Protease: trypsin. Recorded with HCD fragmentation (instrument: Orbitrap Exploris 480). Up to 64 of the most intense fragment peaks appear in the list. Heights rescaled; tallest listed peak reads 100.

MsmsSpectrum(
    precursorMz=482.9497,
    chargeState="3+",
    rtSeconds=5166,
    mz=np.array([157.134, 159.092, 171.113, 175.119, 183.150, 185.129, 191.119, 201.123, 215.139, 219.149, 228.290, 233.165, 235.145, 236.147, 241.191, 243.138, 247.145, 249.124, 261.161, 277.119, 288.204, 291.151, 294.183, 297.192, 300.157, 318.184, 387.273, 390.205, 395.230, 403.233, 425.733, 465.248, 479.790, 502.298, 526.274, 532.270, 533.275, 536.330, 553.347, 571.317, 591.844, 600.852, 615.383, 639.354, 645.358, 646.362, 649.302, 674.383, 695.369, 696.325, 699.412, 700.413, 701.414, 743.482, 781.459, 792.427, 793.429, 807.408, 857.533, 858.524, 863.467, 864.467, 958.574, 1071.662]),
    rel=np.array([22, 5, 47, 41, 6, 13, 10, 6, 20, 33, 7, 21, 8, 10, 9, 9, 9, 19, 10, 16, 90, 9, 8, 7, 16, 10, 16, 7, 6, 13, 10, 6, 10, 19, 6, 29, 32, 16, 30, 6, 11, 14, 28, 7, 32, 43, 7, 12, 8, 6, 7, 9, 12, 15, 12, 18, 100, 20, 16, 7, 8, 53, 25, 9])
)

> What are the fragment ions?
288.204: y2 | 175.119: y1 | 219.149: a2 | 615.383: y5 | 958.574: y8 | 502.298: y4 | 387.273: y3 | 536.330: y9²⁺ | 743.482: y6 | 600.852: y10²⁺ | 674.383: y11²⁺ | 591.844: y10-H2O²⁺ | 479.790: y8²⁺ | 1071.662: y9 | 243.138: y4-NH3²⁺ | 247.145: b2 | 390.205: int FEL | 571.317: b10-H2O²⁺

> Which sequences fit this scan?
- VFELTNKLDVIR	firm